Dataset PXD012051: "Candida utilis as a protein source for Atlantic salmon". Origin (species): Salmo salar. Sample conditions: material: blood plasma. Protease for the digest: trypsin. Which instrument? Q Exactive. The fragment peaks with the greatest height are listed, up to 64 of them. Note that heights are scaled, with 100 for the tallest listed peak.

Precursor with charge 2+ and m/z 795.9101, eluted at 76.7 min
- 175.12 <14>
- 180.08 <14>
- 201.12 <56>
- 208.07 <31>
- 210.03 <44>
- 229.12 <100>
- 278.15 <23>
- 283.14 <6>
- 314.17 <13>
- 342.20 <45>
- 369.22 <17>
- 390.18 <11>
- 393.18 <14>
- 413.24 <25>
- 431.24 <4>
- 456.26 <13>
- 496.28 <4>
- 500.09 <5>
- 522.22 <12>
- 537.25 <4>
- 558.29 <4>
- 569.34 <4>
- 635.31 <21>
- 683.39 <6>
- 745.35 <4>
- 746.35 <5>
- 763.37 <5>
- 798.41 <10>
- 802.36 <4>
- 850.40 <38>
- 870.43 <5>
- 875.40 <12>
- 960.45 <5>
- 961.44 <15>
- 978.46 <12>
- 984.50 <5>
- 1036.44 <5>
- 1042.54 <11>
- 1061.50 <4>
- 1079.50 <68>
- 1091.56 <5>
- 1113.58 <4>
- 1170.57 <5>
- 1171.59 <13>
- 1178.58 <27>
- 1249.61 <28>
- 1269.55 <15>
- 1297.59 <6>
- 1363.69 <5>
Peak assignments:
201.12  a2
229.12  b2
278.15  y2
314.17  int. ELA
342.20  b3
393.18  y3
413.24  b4
522.22  y4
635.31  y5
745.35  y6-H2O
746.35  y6-NH3
763.37  y6
850.40  y7
960.45  y8-H2O
961.44  y8-NH3
978.46  y8
1061.50  y9-H2O
1079.50  y9
1178.58  y10
1249.61  y11
Hits: {"VELAVTQSQLEDMK": 0.90}
Molecular formula: C67H115N17O25S | Theoretical neutral mass: 1589.7971 Da | Precursor mass error: +5.4 ppm | Cleavages seen: 11 of 13 | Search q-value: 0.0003 | Observed mass: 1589.806 Da